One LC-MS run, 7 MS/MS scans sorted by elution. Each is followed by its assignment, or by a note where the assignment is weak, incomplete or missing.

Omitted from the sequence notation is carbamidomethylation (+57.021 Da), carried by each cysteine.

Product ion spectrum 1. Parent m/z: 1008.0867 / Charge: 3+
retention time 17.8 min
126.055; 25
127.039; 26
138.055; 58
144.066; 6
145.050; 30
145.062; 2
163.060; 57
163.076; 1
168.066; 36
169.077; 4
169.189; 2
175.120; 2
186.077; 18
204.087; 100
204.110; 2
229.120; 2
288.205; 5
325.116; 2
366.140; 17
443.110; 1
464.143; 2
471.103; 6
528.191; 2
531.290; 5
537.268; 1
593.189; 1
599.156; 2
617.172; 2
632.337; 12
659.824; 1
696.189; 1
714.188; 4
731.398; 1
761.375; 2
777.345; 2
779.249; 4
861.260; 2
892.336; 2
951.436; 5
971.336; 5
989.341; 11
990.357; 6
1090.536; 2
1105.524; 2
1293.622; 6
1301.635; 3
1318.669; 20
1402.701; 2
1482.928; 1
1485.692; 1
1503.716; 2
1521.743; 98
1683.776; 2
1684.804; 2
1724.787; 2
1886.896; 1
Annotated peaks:
175.120	y1
288.205	y2
531.290	y4
632.337	y5
731.398	y6
1090.536	y10
229.120	b2
537.268	y10-NH3++
138.055	HexNAc fragment
144.066	HexNAc fragment
168.066	HexNAc-2H2O
186.077	HexNAc-H2O
204.087	HexNAc
366.140	HexHexNAc
528.191	Hex2HexNAc
659.824	Y0++
761.375	Y1++
1318.669	Y0
1521.743	Y1
1724.787	Y2
1886.896	Y3
Interpretation: IDSTGN[Glycan:HexNAc2Hex8]VTNELR isolated at M+1
Assignment confidence: probable, 90%
Other contenders: none
Modifications: an N-glycan of composition HexNAc2Hex8 on N6 | Bond coverage: 6 of 11

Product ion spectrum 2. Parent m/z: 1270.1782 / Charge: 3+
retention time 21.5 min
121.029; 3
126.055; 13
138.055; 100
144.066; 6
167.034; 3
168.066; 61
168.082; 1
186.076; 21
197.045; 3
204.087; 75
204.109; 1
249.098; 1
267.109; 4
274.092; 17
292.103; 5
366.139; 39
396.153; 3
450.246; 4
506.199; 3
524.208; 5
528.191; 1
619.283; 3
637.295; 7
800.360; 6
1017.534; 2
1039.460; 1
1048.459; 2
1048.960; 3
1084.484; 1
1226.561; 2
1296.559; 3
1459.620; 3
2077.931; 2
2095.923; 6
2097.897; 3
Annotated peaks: -
Interpretation: none found

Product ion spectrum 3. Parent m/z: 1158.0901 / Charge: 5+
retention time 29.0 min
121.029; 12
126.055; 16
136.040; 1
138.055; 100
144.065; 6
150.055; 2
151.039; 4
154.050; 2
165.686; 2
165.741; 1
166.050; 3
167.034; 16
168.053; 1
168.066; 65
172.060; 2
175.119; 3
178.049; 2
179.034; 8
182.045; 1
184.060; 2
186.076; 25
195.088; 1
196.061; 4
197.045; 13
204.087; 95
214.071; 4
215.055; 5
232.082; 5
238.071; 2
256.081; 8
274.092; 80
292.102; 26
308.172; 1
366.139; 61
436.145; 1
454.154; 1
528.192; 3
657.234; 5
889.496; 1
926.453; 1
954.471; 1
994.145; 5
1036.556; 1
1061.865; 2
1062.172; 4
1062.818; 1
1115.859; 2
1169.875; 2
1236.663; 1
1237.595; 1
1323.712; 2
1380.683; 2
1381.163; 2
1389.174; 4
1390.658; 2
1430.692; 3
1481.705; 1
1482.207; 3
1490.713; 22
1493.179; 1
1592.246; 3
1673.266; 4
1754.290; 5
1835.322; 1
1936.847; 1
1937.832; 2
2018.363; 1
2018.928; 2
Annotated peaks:
175.119	y1
889.496	y7
1036.556	y8
1323.712	y11
195.088	b2
308.172	b3
138.055	HexNAc fragment
144.065	HexNAc fragment
168.066	HexNAc-2H2O
186.076	HexNAc-H2O
204.087	HexNAc
274.092	NeuAc-H2O
292.102	NeuAc
366.139	HexHexNAc
528.192	Hex2HexNAc
657.234	HexHexNAcNeuAc
926.453	Y0+++
994.145	Y1+++
1115.859	Y3+++
1169.875	Y4+++
1389.174	Y0++
1490.713	Y1++
1592.246	Y2++
1835.322	Y5++
Interpretation: HGIQYFNNNTQHSSLFMLNEVKR, glycosylated (about 3009 Da of glycan, composition uncertain)
Assignment confidence: probable, 90%
Other contenders: none

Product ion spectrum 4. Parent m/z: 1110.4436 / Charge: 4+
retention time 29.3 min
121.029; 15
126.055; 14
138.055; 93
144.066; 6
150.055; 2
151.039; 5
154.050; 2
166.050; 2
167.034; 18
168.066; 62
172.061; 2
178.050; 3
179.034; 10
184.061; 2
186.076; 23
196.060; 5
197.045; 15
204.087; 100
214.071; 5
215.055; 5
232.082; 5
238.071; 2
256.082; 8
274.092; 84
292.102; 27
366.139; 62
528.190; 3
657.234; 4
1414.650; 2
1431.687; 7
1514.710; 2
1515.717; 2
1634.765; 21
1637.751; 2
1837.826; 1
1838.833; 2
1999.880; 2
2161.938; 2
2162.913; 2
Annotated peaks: -
Interpretation: no peptide assigned

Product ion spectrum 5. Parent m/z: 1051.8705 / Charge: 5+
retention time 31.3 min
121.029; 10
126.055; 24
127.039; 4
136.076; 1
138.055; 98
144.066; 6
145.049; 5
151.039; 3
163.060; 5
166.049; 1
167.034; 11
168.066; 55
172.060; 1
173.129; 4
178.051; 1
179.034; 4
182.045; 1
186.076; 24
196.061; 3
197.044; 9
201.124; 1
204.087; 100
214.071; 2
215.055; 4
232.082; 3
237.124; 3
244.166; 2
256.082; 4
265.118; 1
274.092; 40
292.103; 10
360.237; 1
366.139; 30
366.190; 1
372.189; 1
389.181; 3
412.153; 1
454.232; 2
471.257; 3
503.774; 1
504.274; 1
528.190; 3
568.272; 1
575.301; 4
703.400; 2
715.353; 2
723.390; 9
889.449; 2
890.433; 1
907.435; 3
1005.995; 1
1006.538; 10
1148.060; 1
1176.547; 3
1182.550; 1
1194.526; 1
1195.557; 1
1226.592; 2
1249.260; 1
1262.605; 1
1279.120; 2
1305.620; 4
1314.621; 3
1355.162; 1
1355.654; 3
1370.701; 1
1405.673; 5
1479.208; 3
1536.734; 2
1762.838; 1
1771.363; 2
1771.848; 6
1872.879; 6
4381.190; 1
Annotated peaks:
360.237	y3
723.390	y6
1006.538	y9
503.774	y9++
1226.592	y22++
1305.620	y24++
1355.162	y25++
1405.673	y26++
1479.208	y27++
201.124	b2
372.189	b4
471.257	b5
454.232	b5-NH3
568.272	b6-NH3
715.353	b7-NH3
173.129	a2
138.055	HexNAc fragment
144.066	HexNAc fragment
168.066	HexNAc-2H2O
186.076	HexNAc-H2O
204.087	HexNAc
366.139	HexHexNAc
528.190	Hex2HexNAc
1771.363	Y0++
1872.879	Y1++
504.274	y9++ isotope
1355.654	y25++ isotope
Interpretation: SLGNVNFTVSAEALESQELCGTEVPSVPEHGRK carrying about 1712 Da of N-glycan of unsettled composition, taking the precursor as the M+2 isotope peak
Assignment confidence: probable, 90%
Other contenders: none

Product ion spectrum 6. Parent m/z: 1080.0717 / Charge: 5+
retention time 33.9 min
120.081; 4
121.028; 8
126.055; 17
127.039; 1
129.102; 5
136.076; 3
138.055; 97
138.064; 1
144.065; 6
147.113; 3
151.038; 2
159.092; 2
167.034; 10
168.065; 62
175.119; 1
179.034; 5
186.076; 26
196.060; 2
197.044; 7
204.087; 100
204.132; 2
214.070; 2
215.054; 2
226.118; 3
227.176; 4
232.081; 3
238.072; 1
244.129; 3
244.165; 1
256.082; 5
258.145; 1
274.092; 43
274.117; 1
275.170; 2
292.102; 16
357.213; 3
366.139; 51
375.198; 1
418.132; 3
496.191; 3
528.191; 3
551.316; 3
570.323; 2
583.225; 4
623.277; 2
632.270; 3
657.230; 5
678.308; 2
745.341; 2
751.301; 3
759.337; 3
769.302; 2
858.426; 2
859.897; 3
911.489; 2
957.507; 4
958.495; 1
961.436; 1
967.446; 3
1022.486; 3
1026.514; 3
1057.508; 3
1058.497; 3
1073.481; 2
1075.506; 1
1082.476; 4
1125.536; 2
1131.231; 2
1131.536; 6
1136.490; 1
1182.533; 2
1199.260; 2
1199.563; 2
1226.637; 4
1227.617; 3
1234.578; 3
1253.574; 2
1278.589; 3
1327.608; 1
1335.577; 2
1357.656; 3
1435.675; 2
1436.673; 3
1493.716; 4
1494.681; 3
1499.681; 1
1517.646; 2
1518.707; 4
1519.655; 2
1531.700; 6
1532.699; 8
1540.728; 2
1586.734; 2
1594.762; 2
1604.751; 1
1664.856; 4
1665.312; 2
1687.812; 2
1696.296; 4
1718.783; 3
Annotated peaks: -
Interpretation: unassigned

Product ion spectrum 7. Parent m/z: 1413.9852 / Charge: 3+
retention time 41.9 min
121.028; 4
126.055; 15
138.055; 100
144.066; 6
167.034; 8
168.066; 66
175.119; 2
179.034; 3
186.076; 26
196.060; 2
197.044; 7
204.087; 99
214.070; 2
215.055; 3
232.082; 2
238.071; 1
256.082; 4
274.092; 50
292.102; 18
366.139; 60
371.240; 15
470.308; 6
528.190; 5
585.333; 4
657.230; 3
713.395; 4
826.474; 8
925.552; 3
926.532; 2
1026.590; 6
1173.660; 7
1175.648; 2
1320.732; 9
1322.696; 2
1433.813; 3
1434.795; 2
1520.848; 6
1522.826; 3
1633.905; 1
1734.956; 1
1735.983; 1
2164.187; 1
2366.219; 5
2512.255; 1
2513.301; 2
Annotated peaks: -
Interpretation: no peptide assigned

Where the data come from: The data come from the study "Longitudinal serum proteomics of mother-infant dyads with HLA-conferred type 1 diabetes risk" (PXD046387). Sample origin: Homo sapiens. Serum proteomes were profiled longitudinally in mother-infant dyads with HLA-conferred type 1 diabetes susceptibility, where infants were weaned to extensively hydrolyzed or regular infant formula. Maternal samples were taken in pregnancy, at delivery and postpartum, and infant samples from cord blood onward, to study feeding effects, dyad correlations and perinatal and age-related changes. Sample details: material: serum; clinical group: HLA-conferred type 1 diabetes risk. Protease used: trypsin. Acquired on Q Exactive HF with HCD.